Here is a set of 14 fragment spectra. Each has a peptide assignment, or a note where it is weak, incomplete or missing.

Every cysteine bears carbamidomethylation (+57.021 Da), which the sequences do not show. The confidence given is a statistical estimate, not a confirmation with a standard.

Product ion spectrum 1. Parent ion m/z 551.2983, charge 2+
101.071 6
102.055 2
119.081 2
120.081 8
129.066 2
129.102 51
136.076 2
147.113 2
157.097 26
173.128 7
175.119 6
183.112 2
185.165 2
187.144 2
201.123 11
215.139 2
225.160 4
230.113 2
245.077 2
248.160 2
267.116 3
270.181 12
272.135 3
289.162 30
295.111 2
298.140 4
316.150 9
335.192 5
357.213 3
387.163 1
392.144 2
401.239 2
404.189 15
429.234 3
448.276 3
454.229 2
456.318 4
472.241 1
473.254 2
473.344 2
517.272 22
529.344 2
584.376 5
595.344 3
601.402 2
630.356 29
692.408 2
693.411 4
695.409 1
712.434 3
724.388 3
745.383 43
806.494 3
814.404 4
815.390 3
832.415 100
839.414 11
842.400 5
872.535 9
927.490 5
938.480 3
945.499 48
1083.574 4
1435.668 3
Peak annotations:
- y(1) +R, 175.119
- y(2) +N, 289.162
- y(3) +D, 404.189
- y(4) +L, 517.272
- y(5) +L, 630.356
- y(6) +D, 745.383
- y(7) +S, 832.415
- y(8) +L, 945.499
- y(8)++, 473.254
- b(2) +GV, 157.097
- b(3) +L, 270.181
- b(4) +S, 357.213
- b(5) +D, 472.241
- y(2)-NH3, 272.135
- y(3)-NH3, 387.163
- y(7)-H2O, 814.404
- y(7)-NH3, 815.390
- b(5)-H2O, 454.229
- a(2), 129.102
- int LS-CO, 173.128
- int LS-H2O, 183.112
- int LS, 201.123
- int LSD-H2O, 298.140
- int LSD, 316.150
- int LSDL, 429.234
Likeliest peptide: GVLSDLLDNR - 0.99
Bonds covered: 8 of 9
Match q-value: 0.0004
Precursor neutral mass: 1100.582 Da
Stretches of unproven order: G1-V2

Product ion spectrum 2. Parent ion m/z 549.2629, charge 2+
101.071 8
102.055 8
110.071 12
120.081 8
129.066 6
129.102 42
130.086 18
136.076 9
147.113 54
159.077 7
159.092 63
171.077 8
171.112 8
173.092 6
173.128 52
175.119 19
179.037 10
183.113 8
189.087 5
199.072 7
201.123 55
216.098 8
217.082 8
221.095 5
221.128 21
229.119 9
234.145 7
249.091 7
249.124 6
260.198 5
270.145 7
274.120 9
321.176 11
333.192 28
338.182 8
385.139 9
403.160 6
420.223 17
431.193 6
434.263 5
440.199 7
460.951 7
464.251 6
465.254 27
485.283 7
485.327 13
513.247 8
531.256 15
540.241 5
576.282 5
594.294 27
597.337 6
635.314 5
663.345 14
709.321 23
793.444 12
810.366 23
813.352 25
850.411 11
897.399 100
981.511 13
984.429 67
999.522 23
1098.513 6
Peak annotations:
- y(1) +K, 147.113
- y(2) +S, 234.145
- y(3) +S, 321.176
- y(4) +L, 434.263
- y(5) +C, 594.294
- y(6) +D, 709.321
- y(7) +T, 810.366
- y(8) +S, 897.399
- y(9) +S, 984.429
- b(2) +LS, 201.123
- y(1)-H2O, 129.102
- y(1)-NH3, 130.086
- y(5)-H2O, 576.282
- y(8)-H2O++, 440.199
- b(2)-H2O, 183.113
- b(3)-H2O, 270.145
- a(2), 173.128
- int ST-H2O, 171.077
- int ST, 189.087
- int TD-H2O, 199.072
- int TD, 217.082
- int CL, 274.120
Likeliest peptide: LSSTDCLSSK - 0.99
Bonds covered: 9 of 9
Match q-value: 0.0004
Precursor neutral mass: 1096.511 Da
Stretches of unproven order: none

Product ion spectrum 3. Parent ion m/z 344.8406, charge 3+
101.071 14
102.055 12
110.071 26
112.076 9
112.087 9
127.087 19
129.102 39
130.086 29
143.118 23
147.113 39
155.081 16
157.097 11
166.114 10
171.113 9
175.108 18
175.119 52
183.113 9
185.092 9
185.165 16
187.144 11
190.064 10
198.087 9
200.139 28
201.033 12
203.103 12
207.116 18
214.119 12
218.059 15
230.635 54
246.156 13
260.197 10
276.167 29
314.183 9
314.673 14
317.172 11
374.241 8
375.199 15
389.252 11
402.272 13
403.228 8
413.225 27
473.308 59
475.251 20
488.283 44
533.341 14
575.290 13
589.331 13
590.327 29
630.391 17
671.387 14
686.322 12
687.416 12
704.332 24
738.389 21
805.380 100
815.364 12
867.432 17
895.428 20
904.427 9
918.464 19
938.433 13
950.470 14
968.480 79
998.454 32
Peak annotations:
- y(1) +R, 175.119
- y(2)++ +R, 166.114
- y(3)++ +E, 230.635
- y(4) +D, 575.290
- y(5) +E, 704.332
- y(6) +T, 805.380
- y(7) +L, 918.464
- y(5)-H2O, 686.322
- a(2), 200.139
- immonium E, 102.055
- immonium R-NH3, 112.087
Likeliest peptide: NLTEDERR - 0.99
Bonds covered: 7 of 7
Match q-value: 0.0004
Precursor neutral mass: 1031.500 Da
Stretches of unproven order: none

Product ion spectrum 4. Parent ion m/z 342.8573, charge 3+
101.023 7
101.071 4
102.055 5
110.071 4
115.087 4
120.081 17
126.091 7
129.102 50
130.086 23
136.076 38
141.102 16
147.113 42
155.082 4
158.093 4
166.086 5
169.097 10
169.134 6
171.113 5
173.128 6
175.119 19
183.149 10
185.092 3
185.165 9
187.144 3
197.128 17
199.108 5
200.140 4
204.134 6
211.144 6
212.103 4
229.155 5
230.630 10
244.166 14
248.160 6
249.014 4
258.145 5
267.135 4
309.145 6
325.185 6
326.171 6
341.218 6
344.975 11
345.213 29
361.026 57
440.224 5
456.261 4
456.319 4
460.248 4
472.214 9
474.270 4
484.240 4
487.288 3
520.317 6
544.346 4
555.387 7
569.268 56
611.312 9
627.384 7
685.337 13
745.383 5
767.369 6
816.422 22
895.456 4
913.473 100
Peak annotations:
- y(1) +K, 147.113
- y(2) +T, 248.160
- y(3) +P, 345.213
- y(6) +ERD, 745.383
- y(7) +A, 816.422
- y(8) +P, 913.473
- b(2) +IP, 211.144
- y(1)-H2O, 129.102
- y(1)-NH3, 130.086
- y(8)-H2O, 895.456
- a(2), 183.149
- int AERD, 472.214
- int PAERD, 569.268
- immonium E, 102.055
Likeliest peptide: IPAERDPTK - 0.99
Bonds covered: 6 of 8
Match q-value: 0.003
Precursor neutral mass: 1025.550 Da
Stretches of unproven order: E4-D6

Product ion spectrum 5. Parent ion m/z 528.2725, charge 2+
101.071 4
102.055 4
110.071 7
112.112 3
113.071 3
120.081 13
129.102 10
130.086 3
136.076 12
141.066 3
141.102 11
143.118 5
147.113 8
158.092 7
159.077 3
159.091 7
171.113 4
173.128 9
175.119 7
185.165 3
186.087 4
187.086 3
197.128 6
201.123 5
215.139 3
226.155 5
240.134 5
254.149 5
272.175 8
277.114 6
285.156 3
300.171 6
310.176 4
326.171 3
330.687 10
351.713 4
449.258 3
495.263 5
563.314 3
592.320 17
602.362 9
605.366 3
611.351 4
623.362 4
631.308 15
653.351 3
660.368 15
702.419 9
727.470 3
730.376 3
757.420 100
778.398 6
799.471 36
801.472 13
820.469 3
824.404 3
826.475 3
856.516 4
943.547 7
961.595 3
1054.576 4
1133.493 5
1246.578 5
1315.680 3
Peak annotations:
- y(1) +K, 147.113
- y(2) +Y, 310.176
- y(5) +SYA, 631.308
- y(6) +V, 730.376
- b(3) +[-17.0265]-QIT, 326.171
- y(1)-H2O, 129.102
- y(1)-NH3, 130.086
- a(2), 197.128
- immonium Q, 101.071
- immonium Y, 136.076
Likeliest peptide: [-17.0265]-QITVSYAYK - 0.90
Bonds covered: 4 of 8
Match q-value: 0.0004
Precursor neutral mass: 1054.530 Da
Stretches of unproven order: Q1-T3, S5-A7

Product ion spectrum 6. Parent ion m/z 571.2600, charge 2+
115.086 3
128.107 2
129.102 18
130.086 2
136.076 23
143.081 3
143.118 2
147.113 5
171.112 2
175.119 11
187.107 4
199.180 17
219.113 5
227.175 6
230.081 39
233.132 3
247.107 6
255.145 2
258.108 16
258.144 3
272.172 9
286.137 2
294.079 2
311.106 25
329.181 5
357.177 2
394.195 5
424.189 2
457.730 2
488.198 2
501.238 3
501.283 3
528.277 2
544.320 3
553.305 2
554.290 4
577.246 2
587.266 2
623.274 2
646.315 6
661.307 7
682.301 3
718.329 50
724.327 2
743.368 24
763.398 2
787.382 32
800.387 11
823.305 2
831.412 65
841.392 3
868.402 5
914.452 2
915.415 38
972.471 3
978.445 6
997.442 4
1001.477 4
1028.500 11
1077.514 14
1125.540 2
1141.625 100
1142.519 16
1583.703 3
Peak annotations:
- y(1) +R, 175.119
- y(2) +P, 272.172
- y(5) +CTQ, 661.307
- y(6) +G, 718.329
- y(7) +I, 831.412
- y(8) +M[+15.9949], 978.445
- b(2) +YM[+15.9949], 311.106
- b(3) +I, 424.189
- y(2)-NH3, 255.145
- y(8)-CH4SO, 914.452
- b(2)-CH4SO, 247.107
- b(5)-CH4SO, 577.246
- immonium Y, 136.076
Likeliest peptide: YM[+15.9949]IGCTQPR - 0.99
Bonds covered: 6 of 8
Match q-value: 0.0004
Precursor neutral mass: 1140.505 Da
Stretches of unproven order: C5-Q7

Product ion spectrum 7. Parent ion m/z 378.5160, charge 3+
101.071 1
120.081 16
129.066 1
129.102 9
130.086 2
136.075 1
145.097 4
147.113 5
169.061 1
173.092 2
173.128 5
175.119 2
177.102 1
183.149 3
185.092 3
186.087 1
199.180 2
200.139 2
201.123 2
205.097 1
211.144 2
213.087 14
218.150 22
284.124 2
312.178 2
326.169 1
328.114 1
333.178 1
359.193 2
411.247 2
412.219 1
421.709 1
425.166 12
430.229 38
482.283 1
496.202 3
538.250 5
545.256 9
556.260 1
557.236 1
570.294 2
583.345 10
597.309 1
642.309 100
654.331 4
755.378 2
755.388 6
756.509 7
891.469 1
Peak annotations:
- y(1) +R, 175.119
- y(2) +H, 312.178
- y(3) +V, 411.247
- y(4) +A, 482.283
- y(5) +D, 597.309
- y(6) +G, 654.331
- y(7) +T, 755.378
- y(8)++ +S, 421.709
- b(2) +FG, 205.097
- a(2), 177.102
- immonium F, 120.081
Likeliest peptide: FGSSTGDAVHR - 0.90
Bonds covered: 9 of 10
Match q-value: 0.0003
Precursor neutral mass: 1132.526 Da
Stretches of unproven order: F1-G2

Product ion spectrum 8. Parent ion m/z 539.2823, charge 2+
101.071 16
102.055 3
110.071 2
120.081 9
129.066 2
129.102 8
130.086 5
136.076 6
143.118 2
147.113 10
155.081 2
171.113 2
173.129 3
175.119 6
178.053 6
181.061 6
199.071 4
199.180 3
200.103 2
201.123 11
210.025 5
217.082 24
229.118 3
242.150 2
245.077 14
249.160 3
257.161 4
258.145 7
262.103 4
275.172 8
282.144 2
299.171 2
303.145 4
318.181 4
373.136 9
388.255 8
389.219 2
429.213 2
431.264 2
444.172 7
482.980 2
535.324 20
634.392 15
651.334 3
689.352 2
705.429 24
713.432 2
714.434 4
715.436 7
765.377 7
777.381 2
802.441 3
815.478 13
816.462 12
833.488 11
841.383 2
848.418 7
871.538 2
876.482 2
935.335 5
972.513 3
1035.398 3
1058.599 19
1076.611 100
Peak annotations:
- y(1) +K, 147.113
- y(2) +Q, 275.172
- y(3) +L, 388.255
- y(4) +F, 535.324
- y(5) +V, 634.392
- y(6) +A, 705.429
- y(7) +Q, 833.488
- b(2) +DE, 245.077
- b(3) +Q, 373.136
- b(4) +A, 444.172
- y(1)-H2O, 129.102
- y(1)-NH3, 130.086
- y(2)-H2O, 257.161
- y(2)-NH3, 258.145
- y(7)-NH3, 816.462
- a(2), 217.082
- int QAV, 299.171
- int AVF, 318.181
- int FLQ, 389.219
- int AVFL, 431.264
- immonium Q, 101.071
- immonium E, 102.055
- immonium F, 120.081
Likeliest peptide: DEQAVFLQK - 0.99
Bonds covered: 7 of 8
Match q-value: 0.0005
Precursor neutral mass: 1076.550 Da
Stretches of unproven order: D1-E2

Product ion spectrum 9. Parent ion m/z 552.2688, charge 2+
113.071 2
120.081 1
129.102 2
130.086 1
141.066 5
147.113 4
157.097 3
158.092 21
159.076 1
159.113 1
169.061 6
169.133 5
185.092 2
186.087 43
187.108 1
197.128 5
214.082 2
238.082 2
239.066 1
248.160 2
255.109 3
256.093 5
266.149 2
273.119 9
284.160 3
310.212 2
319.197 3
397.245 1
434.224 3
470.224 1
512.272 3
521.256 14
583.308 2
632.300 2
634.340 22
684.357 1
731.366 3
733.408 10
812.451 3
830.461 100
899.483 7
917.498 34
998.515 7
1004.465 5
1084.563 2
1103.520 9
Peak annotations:
- y(5), 632.300
- y(6) +V, 731.366
- y(9) +SGE, 1004.465
- b(2) +VS, 187.108
- y(1)-NH3, 158.092
- a(2), 159.113
Likeliest peptide: VSGEVDDNLR - 0.90
Bonds covered: 4 of 9
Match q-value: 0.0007
Precursor neutral mass: 1102.523 Da
Stretches of unproven order: G3-E4, D6-R10

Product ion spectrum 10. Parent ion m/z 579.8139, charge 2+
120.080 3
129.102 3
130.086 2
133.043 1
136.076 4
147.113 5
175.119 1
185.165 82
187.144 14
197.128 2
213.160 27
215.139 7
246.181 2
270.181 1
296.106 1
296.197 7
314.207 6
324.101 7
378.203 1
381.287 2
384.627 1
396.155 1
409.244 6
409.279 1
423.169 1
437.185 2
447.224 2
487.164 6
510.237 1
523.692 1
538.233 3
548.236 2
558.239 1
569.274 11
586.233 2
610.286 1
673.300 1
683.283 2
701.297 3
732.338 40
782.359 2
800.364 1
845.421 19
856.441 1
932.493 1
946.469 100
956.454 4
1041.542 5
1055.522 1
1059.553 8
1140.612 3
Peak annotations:
- y(1) +K, 147.113
- y(2) +V, 246.181
- y(3) +Y, 409.244
- y(4) +C, 569.274
- y(5) +Y, 732.338
- y(6) +I, 845.421
- y(7) +T, 946.469
- y(8) +I, 1059.553
- b(2) +VI, 213.160
- b(3) +T, 314.207
- y(1)-H2O, 129.102
- y(1)-NH3, 130.086
- y(8)-H2O, 1041.542
- b(3)-H2O, 296.197
- b(4)-H2O, 409.279
- a(2), 185.165
- int IT-CO, 187.144
- int IT-H2O, 197.128
- int IT, 215.139
- int YC-CO, 296.106
- int YC, 324.101
- int TIY, 378.203
- int CYV, 423.169
- int IYC, 437.185
- int YCY, 487.164
- int TIYC, 538.233
- int YCYV, 586.233
- immonium C(cam), 133.043
- immonium Y, 136.076
Likeliest peptide: VITIYCYVK - 0.99
Bonds covered: 8 of 8
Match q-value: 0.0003
Precursor neutral mass: 1157.613 Da
Stretches of unproven order: none

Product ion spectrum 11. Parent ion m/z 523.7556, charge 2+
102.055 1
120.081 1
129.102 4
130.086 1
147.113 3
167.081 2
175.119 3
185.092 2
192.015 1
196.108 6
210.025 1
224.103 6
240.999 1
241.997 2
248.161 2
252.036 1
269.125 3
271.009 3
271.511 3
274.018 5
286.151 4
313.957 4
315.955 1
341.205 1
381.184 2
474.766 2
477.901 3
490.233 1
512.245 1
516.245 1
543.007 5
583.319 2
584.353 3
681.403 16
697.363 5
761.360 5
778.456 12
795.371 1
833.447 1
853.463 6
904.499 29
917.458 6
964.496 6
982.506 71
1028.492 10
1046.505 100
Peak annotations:
- y(1) +R, 175.119
- y(6), 761.360
- y(6)++, 381.184
- y(7) +R, 917.458
- b(2) +ER, 286.151
- b(4) +PE, 512.245
- y(6)-CH4SO, 697.363
- y(7)-CH4SO, 853.463
- b(2)-NH3, 269.125
- a(1), 102.055
- precursor, 1046.505
Likeliest peptide: ERPEVM[+15.9949]NR - 0.90
Bonds covered: 4 of 7
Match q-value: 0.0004
Precursor neutral mass: 1045.497 Da
Stretches of unproven order: P3-E4, V5-N7

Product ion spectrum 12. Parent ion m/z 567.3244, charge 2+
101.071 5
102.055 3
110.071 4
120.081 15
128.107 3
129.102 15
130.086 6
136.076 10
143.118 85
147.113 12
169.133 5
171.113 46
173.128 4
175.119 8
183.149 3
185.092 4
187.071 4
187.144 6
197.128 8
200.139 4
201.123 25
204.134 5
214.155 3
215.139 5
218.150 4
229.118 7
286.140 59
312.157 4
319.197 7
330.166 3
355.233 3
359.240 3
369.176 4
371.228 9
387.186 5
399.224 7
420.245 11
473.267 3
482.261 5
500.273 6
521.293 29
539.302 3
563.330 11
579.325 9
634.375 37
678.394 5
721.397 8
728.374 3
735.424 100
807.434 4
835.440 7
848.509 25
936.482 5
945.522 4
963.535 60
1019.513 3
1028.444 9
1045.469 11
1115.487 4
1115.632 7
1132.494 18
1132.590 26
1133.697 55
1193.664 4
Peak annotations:
- y(1) +R, 175.119
- y(4) +YQI, 579.325
- y(5) +R, 735.424
- y(6) +I, 848.509
- y(7) +D, 963.535
- b(2) +GI, 171.113
- b(3) +D, 286.140
- b(4) +I, 399.224
- y(7)-H2O, 945.522
- y(7)-H2O++, 473.267
- a(2), 143.118
- a(4), 371.228
- int ID-CO, 201.123
- int ID, 229.118
- immonium Q, 101.071
- immonium Y, 136.076
Likeliest peptide: GIDIRYQIR - 0.90
Bonds covered: 5 of 8
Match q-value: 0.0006
Precursor neutral mass: 1132.634 Da
Stretches of unproven order: G1-I2, Y6-I8

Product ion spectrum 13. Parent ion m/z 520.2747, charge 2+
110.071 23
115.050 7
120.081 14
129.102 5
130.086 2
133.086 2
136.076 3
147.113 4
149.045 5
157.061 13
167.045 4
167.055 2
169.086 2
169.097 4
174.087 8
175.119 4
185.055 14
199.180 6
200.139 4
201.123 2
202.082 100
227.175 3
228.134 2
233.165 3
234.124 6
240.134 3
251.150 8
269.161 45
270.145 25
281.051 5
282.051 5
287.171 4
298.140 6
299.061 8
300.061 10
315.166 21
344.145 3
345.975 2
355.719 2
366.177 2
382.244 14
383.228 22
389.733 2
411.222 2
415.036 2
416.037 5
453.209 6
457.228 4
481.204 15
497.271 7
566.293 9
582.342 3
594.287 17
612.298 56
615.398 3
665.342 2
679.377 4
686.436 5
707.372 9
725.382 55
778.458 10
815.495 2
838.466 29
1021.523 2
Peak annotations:
- y(2) +HL, 269.161
- y(3) +L, 382.244
- y(4) +D, 497.271
- y(5) +D, 612.298
- y(6) +L, 725.382
- y(7) +L, 838.466
- b(2) +SN, 202.082
- b(3) +L, 315.166
- y(2)-H2O, 251.150
- y(4)-H2O++, 240.134
- y(5)-H2O, 594.287
- y(6)-H2O, 707.372
- b(2)-NH3, 185.055
- b(3)-NH3, 298.140
- b(4)-NH3, 411.222
- a(2), 174.087
- a(3), 287.171
- int LL-CO, 199.180
- int NL-CO, 200.139
- int LL, 227.175
- int NL, 228.134
- int LDD, 344.145
- int DLH, 366.177
- int LLDD, 457.228
- int DDLH, 481.204
- immonium H, 110.071
Likeliest peptide: SNLLDDLHL - 0.99
Bonds covered: 6 of 8
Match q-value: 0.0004
Precursor neutral mass: 1038.535 Da
Stretches of unproven order: S1-N2, H8-L9

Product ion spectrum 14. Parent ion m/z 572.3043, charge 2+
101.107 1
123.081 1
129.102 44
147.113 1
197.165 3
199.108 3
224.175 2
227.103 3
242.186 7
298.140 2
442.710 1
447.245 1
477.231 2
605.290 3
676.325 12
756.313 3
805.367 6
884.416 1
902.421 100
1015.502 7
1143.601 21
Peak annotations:
- y(1) +K, 147.113
- y(5), 477.231
- y(7) +GA, 605.290
- y(8) +A, 676.325
- y(9) +E, 805.367
- y(10) +P, 902.421
- b(2) +LK, 242.186
- y(1)-H2O, 129.102
- y(10)-H2O, 884.416
- y(10)-H2O++, 442.710
- b(2)-H2O, 224.175
- precursor, 1143.601
- int PE-CO, 199.108
- int PE, 227.103
- int PEA, 298.140
- immonium K, 101.107
Likeliest peptide: LKPEAGASGADK - 0.75
Precursor neutral mass: 1142.594 Da

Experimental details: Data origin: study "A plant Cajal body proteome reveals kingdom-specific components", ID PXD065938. This one is from Nicotiana benthamiana. Digestion: trypsin. Fragment peaks have been charge-reduced to 1+ wherever their charge could be determined.